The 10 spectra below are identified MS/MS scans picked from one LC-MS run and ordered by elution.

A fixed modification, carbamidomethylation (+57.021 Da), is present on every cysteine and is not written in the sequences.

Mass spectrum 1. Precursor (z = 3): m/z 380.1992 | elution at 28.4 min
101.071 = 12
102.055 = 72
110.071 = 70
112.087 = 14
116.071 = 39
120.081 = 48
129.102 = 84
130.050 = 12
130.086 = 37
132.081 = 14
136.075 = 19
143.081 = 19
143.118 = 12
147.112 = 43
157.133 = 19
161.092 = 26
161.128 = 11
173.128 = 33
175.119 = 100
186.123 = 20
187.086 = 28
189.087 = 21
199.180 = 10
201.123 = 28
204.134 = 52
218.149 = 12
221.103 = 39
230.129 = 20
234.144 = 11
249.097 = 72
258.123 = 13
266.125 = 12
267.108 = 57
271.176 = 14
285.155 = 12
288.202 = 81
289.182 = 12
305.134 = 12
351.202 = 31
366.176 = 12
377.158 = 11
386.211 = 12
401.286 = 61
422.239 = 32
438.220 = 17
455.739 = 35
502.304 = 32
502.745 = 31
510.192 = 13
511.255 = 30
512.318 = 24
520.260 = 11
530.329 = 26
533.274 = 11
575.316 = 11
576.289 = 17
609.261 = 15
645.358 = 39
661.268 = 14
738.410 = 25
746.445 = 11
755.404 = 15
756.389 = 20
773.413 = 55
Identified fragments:
y1 +R	175.119
y2 +L	288.202
y3 +L	401.286
y4 +E	530.329
y5 +D	645.358
y6 +Q	773.413
y7 2+ +H	455.739
y8 2+ +E	520.260
b3 +VEH	366.176
b5 +QD	609.261
b5 2+	305.134
y2-NH3	271.176
y4-H2O	512.318
y6-H2O	755.404
y6-NH3	756.389
y8-H2O 2+	511.255
a2	201.123
int. EHQD	510.192
imm(Q)	101.071
imm(E)	102.055
imm(H)	110.071
imm(R-NH3)	112.087
Best candidate: VEHQDELLR
Confidence in the match: 99%

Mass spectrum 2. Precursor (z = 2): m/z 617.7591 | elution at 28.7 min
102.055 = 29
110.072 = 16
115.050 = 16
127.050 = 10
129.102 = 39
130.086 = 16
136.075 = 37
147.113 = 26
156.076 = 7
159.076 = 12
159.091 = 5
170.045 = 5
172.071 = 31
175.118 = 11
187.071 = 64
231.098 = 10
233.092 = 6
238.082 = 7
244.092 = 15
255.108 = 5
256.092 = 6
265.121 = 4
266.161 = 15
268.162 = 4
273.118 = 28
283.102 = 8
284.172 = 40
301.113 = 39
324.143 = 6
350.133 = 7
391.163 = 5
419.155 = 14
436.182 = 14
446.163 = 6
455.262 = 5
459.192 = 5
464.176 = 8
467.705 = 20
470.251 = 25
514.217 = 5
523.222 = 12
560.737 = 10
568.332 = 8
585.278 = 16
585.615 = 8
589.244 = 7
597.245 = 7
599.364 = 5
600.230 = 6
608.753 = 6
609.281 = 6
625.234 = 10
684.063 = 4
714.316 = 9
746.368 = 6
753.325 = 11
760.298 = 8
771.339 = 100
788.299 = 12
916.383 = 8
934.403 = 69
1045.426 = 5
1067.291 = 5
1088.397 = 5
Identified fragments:
y1 +K	147.113
y2 +H	284.172
y3 +W	470.251
y4 +D	585.278
y5 +E	714.316
y6 +G	771.339
y7 +Y	934.403
y7 2+	467.705
y9 2+ +GE	560.737
y10 2+ +G	589.244
b2 +GG	115.050
b3 +G	172.071
b4 +E	301.113
b5 +Y	464.176
b10	1088.397
y1-H2O	129.102
y1-NH3	130.086
y2-H2O	266.161
y6-H2O	753.325
y7-NH3 2+	459.192
y8-H2O	1045.426
y8-H2O 2+	523.222
b4-H2O	283.102
b5-H2O	446.163
a4	273.118
a5	436.182
parent-H2O 2+	608.753
int. GE-CO	159.076
int. GE	187.071
int. GGE	244.092
int. WH	324.143
int. GEY	350.133
imm(E)	102.055
imm(H)	110.072
imm(Y)	136.075
imm(W)	159.091
Best candidate: GGGEYGEDWHK
Confidence in the match: 99%

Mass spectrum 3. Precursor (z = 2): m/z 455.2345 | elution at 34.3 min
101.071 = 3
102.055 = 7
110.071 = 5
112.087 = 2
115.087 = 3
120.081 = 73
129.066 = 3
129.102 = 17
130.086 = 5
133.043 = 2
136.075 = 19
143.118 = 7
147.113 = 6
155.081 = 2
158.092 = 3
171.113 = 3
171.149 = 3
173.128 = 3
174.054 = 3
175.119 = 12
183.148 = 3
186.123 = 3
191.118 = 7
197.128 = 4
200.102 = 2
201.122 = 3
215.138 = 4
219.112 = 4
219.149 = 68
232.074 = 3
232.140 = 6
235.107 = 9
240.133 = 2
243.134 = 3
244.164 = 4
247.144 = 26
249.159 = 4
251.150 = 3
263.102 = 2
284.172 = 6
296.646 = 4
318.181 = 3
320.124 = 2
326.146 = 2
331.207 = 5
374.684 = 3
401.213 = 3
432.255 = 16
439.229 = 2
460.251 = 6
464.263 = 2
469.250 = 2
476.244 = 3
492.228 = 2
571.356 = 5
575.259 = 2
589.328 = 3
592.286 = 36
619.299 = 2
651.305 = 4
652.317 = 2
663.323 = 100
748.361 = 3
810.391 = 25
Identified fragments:
y1 +R	175.119
y2 +G	232.140
y3 +V	331.207
y4 +T	432.255
y5 +C	592.286
y5 2+	296.646
y6 +A	663.323
y7 +F	810.391
b2 +VF	247.144
b3 +A	318.181
y1-NH3	158.092
y5-NH3	575.259
a2	219.149
int. TV-CO	173.128
int. FA-CO	191.118
int. TV	201.122
int. FA	219.112
int. AC	232.074
imm(R-NH3)	112.087
imm(F)	120.081
imm(C(cam))	133.043
Best candidate: VFACTVGR
Confidence in the match: 99%

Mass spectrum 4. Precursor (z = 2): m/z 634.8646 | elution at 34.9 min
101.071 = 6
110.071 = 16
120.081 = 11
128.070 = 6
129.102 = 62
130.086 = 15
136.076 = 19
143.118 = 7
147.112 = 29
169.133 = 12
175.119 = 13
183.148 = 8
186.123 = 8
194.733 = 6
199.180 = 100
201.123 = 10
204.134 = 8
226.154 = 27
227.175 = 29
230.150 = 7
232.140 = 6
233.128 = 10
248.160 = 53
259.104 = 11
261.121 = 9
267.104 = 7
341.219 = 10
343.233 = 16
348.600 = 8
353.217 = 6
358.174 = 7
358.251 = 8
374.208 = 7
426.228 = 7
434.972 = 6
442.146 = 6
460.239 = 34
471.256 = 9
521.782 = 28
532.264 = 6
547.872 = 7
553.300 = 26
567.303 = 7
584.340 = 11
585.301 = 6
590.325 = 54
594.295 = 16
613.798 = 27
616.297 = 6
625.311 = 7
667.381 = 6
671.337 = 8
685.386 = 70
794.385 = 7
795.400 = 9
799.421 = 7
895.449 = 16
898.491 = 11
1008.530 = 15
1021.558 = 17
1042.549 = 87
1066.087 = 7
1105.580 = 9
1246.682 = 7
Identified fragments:
y1 +K	147.112
y2 +T	248.160
y4 +PD	460.239
y6 +PK	685.386
y8 +NV	898.491
y10 +SG	1042.549
y10 2+	521.782
b2 +LI	227.175
b6	584.340
b10	1021.558
y1-H2O	129.102
y1-NH3	130.086
y2-H2O	230.150
y6-H2O	667.381
b4-H2O	353.217
b11-NH3	1105.580
b11-NH3 2+	553.300
a2	199.180
int. IS	201.123
int. PK	226.154
int. SGN	259.104
int. SGNV	358.174
Best candidate: LISGNVPKPDTK
Confidence in the match: 99%

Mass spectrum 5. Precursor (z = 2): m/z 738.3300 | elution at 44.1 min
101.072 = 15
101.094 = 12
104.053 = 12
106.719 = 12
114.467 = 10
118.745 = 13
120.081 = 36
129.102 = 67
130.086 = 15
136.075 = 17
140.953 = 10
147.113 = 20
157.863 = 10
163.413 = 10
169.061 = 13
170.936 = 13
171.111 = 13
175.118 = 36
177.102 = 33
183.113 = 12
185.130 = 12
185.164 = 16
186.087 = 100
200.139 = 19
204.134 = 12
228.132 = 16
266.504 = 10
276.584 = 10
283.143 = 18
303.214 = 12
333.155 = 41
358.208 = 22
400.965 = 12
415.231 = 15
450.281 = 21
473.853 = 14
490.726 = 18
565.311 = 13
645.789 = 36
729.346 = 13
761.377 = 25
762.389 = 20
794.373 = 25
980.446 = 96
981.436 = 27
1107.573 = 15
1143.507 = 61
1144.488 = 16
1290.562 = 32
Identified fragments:
y1 +R	175.118
y2 +K	303.214
y3 +F	450.281
y4 +D	565.311
y6 +ND	794.373
y8 +GE	980.446
y8 2+	490.726
y9 +Y	1143.507
y10 +F	1290.562
y10 2+	645.789
b2 +GQ	186.087
b3 +F	333.155
b2-NH3	169.061
imm(Q)	101.072
imm(F)	120.081
imm(Y)	136.075
Best candidate: GQFYGENDDFKR
Confidence in the match: 99%

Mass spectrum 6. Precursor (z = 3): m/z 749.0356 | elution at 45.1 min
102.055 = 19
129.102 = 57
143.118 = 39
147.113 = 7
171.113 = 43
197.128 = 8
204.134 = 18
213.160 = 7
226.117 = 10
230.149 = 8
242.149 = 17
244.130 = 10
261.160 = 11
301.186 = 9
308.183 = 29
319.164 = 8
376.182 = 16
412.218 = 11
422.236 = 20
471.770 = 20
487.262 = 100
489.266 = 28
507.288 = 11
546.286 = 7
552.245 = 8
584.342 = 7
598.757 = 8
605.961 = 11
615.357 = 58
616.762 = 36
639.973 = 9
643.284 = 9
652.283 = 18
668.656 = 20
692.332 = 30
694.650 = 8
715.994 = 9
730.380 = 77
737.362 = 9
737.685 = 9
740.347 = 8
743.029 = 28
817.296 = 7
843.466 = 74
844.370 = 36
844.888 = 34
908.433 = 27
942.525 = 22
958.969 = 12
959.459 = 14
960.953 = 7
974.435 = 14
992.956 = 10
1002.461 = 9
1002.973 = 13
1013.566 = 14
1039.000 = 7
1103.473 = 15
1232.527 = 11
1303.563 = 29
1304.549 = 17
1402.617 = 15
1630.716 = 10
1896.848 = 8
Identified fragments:
y5	487.262
y5 2+	244.130
y6 2+ +K	308.183
y8 +LD	843.466
y8 2+	422.236
y9 +V	942.525
y9 2+	471.770
y10 +A	1013.566
y10 2+	507.288
y17 2+	908.433
y18 2+ +T	958.969
y19 2+ +S	1002.461
y19 3+	668.656
y20 3+ +A	692.332
b2 +GL	171.113
b3 +A	242.149
b7	615.357
b8 +D	730.380
b10 +ED	974.435
b11 +E	1103.473
b11 2+	552.245
b12 +E	1232.527
b12 2+	616.762
b13 +A	1303.563
b13 2+	652.283
b14 +V	1402.617
b16 +LD	1630.716
b5-H2O	412.218
b13-H2O 2+	643.284
a2	143.118
parent-H2O 3+	743.029
int. VL	213.160
int. TK	230.149
imm(E)	102.055
Best candidate: GLASTKGDEDEEAVLDKPASGR
Confidence in the match: 99%

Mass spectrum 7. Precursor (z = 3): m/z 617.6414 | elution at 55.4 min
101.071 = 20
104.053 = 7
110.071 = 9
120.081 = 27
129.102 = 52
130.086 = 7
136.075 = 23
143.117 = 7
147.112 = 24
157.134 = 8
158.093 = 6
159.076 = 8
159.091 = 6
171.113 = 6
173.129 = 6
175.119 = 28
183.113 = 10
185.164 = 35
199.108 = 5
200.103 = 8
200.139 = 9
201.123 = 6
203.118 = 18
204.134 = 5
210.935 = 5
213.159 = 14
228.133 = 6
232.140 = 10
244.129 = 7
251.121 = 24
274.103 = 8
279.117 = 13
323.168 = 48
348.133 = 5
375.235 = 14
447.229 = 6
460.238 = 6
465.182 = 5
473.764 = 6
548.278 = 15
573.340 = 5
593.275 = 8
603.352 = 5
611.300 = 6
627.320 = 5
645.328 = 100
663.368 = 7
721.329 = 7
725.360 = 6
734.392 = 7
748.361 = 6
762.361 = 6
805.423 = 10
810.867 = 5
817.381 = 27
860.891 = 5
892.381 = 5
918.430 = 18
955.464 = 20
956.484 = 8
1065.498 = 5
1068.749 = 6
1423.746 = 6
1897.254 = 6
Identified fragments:
y1 +R	175.119
y2 +G	232.140
y4 +NT	447.229
y5 +T	548.278
y6 +P	645.328
y6 2+	323.168
y8 +GD	817.381
y9 +T	918.430
b2 +VI	213.159
b5 +KDF	603.352
b6 +M	734.392
b7 +A	805.423
y1-NH3	158.093
y6-H2O	627.320
y15-H2O 2+	810.867
a2	185.164
int. TG	159.076
int. PT-CO	171.113
int. PT	199.108
int. AQ	200.103
int. KD	244.129
int. FM-CO	251.121
int. TGD	274.103
int. FM	279.117
int. DFMA	465.182
imm(Q)	101.071
imm(M)	104.053
imm(F)	120.081
Best candidate: VIKDFMAQTGDPTNTGR
Confidence in the match: 99%

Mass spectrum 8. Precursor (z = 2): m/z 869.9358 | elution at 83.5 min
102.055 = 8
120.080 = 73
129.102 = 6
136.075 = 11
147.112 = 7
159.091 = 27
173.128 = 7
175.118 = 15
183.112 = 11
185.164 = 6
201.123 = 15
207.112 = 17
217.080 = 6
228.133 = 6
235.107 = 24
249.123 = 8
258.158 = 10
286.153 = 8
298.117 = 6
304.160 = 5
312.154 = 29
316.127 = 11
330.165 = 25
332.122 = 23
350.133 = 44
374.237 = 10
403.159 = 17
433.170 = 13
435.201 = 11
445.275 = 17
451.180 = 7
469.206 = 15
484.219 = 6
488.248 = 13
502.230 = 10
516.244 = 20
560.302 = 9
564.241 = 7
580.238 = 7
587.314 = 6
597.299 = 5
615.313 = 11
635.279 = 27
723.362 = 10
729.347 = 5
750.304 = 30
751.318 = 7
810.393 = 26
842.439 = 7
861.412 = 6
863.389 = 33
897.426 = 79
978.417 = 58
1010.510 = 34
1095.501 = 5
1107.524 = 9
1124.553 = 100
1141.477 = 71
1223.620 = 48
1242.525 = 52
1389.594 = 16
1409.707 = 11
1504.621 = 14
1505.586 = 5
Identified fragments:
y1 +K	147.112
y4 +GGL	374.237
y5 +A	445.275
y6 +D	560.302
y7 +Y	723.362
y8 +S	810.393
y9 +S	897.426
y10 +L	1010.510
y11 +N	1124.553
y12 +V	1223.620
y13 +W	1409.707
b2 +LS	201.123
b3 +E	330.165
b4 +W	516.244
b5 +V	615.313
b6 +N	729.347
b7 +L	842.439
y1-H2O	129.102
y11-NH3	1107.524
b2-H2O	183.112
b3-H2O	312.154
b5-H2O	597.299
a2	173.128
a4	488.248
a5	587.314
parent-NH3 2+	861.412
int. SE	217.080
int. NL	228.133
int. WV-CO	258.158
int. WV	286.153
int. EW-H2O	298.117
int. EW	316.127
int. YDA	350.133
int. SEW	403.159
int. SEWV	502.230
imm(E)	102.055
imm(Y)	136.075
imm(W)	159.091
Best candidate: LSEWVNLSSYDAGGLK
Confidence in the match: 99%

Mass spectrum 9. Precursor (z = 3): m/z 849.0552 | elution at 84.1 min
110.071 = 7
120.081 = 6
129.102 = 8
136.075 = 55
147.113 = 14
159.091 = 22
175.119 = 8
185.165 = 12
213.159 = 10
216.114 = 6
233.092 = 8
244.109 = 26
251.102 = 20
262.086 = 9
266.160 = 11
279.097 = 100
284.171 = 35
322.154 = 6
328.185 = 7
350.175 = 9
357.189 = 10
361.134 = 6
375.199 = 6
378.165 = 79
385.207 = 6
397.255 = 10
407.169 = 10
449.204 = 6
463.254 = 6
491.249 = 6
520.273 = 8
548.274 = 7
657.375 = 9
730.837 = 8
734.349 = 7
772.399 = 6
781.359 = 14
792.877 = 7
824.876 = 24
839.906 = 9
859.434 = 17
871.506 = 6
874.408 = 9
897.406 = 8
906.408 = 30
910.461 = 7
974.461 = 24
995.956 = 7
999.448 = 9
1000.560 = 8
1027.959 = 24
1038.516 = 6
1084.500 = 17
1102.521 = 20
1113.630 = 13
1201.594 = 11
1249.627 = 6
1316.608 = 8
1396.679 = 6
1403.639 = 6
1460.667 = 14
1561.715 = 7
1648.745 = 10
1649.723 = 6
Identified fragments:
y1 +K	147.113
y2 +H	284.171
y3 +I	397.255
y5 +M[Oxidation]L	657.375
y6 +D	772.399
y7 +S	859.434
y8 +D	974.461
y9 +Q	1102.521
y10 +V	1201.594
y11 +D	1316.608
y12 +S	1403.639
y13 +G	1460.667
y13 2+	730.837
y14 +T	1561.715
y14 2+	781.359
y15 +S	1648.745
y15 2+	824.876
y16 2+ +Y	906.408
y17 2+ +W	999.448
y18 2+ +G	1027.959
y19 2+ +L	1084.500
b2 +YD	279.097
b3 +V	378.165
b4 +L	491.249
b5 +G	548.274
b6 +W	734.349
b7 +Y	897.406
y1-H2O	129.102
y2-H2O	266.160
y8-CH4SO	910.461
y9-CH4SO	1038.516
y15-CH4SO 2+	792.877
y16-CH4SO 2+	874.408
y18-CH4SO 2+	995.956
a2	251.102
a4	463.254
a5	520.273
int. VL-CO	185.165
int. VL	213.159
int. GW-CO	216.114
int. GW	244.109
int. DVL	328.185
int. LGW	357.189
int. TGSD	361.134
int. DVLG	385.207
int. GWY	407.169
imm(H)	110.071
imm(Y)	136.075
imm(W)	159.091
Best candidate: YDVLGWYSTGSDVQDSDM[Oxidation]LIHK
Confidence in the match: 99%

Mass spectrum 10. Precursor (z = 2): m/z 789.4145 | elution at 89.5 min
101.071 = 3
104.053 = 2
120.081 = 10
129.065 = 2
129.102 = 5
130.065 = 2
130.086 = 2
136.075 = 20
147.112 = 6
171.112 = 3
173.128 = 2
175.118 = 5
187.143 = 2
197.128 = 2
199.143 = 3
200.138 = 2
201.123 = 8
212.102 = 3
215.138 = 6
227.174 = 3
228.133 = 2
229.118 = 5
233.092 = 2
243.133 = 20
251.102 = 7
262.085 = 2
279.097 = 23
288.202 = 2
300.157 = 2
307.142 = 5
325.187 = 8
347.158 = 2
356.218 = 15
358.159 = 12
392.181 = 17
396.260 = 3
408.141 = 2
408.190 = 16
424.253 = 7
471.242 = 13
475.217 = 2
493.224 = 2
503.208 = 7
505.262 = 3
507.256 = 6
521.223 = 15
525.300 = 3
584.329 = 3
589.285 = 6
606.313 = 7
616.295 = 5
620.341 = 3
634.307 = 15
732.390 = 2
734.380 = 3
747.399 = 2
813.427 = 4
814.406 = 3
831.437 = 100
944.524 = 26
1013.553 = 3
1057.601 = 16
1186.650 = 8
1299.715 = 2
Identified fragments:
y1 +K	147.112
y2 +C	307.142
y3 +T	408.190
y4 +V	507.256
y5 +L	620.341
y6 +N	734.380
y7 +P	831.437
y8 +I	944.524
y9 +L	1057.601
y10 +E	1186.650
y11 +L	1299.715
b2 +YD	279.097
b3 +L	392.181
b4 +E	521.223
b5 +L	634.307
b6 +I	747.399
y1-H2O	129.102
y1-NH3	130.086
y7-H2O	813.427
y7-NH3	814.406
b4-H2O	503.208
b5-H2O	616.295
a2	251.102
a4	493.224
a5	606.313
int. VT-CO	173.128
int. NL-CO	200.138
int. VT	201.123
int. PN	212.102
int. LE-CO	215.138
int. LI	227.174
int. NL	228.133
int. DL	229.118
int. LE	243.133
int. TC	262.085
int. IPN	325.187
int. LEL	356.218
int. DLE	358.159
int. PNLV	424.253
int. DLEL	471.242
int. PNLVT	525.300
imm(Y)	136.075
Best candidate: YDLELIPNLVTCK
Confidence in the match: 99%

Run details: The origin of the sample is Marchantia polymorpha. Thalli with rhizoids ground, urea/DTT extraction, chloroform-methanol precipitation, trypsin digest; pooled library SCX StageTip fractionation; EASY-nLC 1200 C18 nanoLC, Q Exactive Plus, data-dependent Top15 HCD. Recorded for this sample: run type: fraction series; material: thallus with rhizoids; pooled conditions: Tak-1, Tak-2, Mpfer-1, Mpmri-1; extract: strong cation exchange fractionation; fraction: SCX fraction 7. Protein cleavage by trypsin. The spectra come from Q Exactive Plus, and fragmentation was by HCD.